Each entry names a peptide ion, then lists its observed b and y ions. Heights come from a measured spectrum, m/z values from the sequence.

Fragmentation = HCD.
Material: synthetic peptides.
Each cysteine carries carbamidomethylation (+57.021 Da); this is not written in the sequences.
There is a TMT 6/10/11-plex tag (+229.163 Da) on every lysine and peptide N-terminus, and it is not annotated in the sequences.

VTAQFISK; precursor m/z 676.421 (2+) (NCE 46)
> 329.239,100% b1
> 629.382,93% b4
> 430.286,77% b2
> 463.308,70% y2
> 501.323,56% b3
> 376.276,38% y1
> 776.450,25% b5
> 576.392,24% y3
> 723.460,19% y4
> 851.519,5% y5
> 889.534,5% b6
> 922.556,5% y6
> 1023.604,4% y7
> 976.567,1% b7

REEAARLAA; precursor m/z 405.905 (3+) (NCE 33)
> 572.352,100% y6
> 501.314,93% y5
> 322.682,67% b3(2+)
> 161.092,44% y2
> 393.719,33% b5(2+)
> 701.394,33% y7
> 258.161,30% b2(2+)
> 358.200,30% b4(2+)
> 193.639,26% b1(2+)
> 430.277,26% y4
> 830.437,11% y8

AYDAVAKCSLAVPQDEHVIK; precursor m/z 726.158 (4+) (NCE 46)
> 376.276,100% y1
> 489.360,97% y2
> 579.298,58% b3
> 588.428,49% y3
> 712.884,42% b9(2+)
> 769.426,41% b10(2+)
> 650.335,40% b4
> 804.945,31% b11(2+)
> 301.207,26% b1
> 749.403,22% b5
> 589.353,19% b7(2+)
> 669.368,16% b8(2+)
> 820.440,15% b6
> 464.271,10% b2
> 725.487,10% y4
> 854.479,6% b12(2+)

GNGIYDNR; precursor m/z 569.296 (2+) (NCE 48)
> 289.162,100% y2
> 458.256,57% b3
> 175.119,37% y1
> 571.340,24% b4
> 401.235,17% b2
> 287.192,12% b1
> 849.430,7% b6
> 404.189,3% y3
> 567.252,3% y4
> 734.403,3% b5
> 737.358,1% y6

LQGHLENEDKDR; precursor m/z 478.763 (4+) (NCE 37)
> 528.334,100% b3
> 624.325,95% y8(2+)
> 567.783,84% y7(2+)
> 175.119,66% y1
> 333.200,52% b4(2+)
> 324.206,45% y3(2+)
> 471.313,41% b2
> 503.262,37% y6(2+)
> 665.393,30% b4
> 343.254,23% b1
> 462.239,15% y9(3+)
> 381.719,11% y4(2+)
> 454.264,11% b6(2+)
> 511.285,9% b7(2+)
> 721.365,8% y10(2+)
> 389.742,7% b5(2+)
> 446.240,6% y5(2+)
> 633.320,6% b9(2+)
> 692.855,6% y9(2+)
> 579.977,5% b11(3+)
> 290.146,3% y2
> 575.806,3% b8(2+)

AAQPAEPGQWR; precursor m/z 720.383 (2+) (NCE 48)
> 301.207,100% b1
> 500.303,84% b3
> 372.244,79% b2
> 643.331,66% y5
> 175.119,44% y1
> 668.393,13% b5
> 361.198,12% y2
> 940.464,10% y8
> 797.435,8% b6
> 597.356,5% b4
> 489.257,3% y3
> 546.278,3% y4
> 772.374,2% y6
> 843.411,2% y7
> 1139.559,2% y10